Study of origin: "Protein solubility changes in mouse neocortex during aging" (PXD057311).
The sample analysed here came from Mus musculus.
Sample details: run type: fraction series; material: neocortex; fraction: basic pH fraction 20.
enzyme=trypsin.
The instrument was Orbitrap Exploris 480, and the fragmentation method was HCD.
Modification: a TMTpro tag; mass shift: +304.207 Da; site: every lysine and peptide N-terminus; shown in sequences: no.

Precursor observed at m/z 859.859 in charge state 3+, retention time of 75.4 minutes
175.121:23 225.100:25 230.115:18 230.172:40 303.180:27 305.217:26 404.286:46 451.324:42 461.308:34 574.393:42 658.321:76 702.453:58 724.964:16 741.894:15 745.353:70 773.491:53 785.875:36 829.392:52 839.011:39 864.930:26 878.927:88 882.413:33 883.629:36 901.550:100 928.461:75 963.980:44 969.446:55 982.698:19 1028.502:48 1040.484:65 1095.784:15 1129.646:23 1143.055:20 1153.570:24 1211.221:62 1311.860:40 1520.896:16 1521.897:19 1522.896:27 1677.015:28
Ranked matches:
- VGLQAQPMHSELVKK - high, 99%
Formula: C97[13C]21H200N24[15N]6O30S | Monoisotopic mass: 2576.5294 Da | Cleavages seen: 12 of 14 | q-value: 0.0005 | Stretches of unproven order: P7-M8, S10-E11
Ion assignments: 305.217 = tag ion, 404.286 = b1, 451.324 = y1, 461.308 = b2, 574.393 = b3, 702.453 = b4, 724.964 = y7++, 741.894 = b11++, 773.491 = b5, 839.011 = y9++, 883.629 = y2, 901.550 = b6, 982.698 = y3, 1095.784 = y4, 1129.646 = b8, 1311.860 = y6, 1677.015 = y9